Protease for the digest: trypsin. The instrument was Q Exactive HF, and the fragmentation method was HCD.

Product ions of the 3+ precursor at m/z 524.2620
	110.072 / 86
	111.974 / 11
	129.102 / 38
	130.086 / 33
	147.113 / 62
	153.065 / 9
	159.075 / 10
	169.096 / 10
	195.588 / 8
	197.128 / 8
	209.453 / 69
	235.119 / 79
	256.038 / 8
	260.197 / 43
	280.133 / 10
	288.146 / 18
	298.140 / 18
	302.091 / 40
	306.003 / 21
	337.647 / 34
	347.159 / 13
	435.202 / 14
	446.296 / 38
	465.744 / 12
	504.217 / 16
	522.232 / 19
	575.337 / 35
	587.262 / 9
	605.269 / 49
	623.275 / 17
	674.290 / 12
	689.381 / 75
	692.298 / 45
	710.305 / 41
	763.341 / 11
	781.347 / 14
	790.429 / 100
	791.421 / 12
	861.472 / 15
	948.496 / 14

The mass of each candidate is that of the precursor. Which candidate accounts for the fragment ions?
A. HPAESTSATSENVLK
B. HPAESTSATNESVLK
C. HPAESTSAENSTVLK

B.

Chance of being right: 0.99
Ion assignments: 790.43 y7; 110.07 H immonium; 235.12 b2; 689.38 y6; 147.11 y1; 605.27 b6-18; 692.30 b7-18; 260.20 y2; 710.31 b7; 446.30 y4; 129.10 y1-18; 575.34 y5; 130.09 y1-17; 522.23 b5; 288.15 b3-18; 298.14 internal PAE; 623.28 b6; 504.22 b5-18; 861.47 y8; 781.35 b8; 435.20 b4; 948.50 y9; 465.74 y9-18^2; 763.34 b8-18; 159.08 internal SA; 169.10 internal PA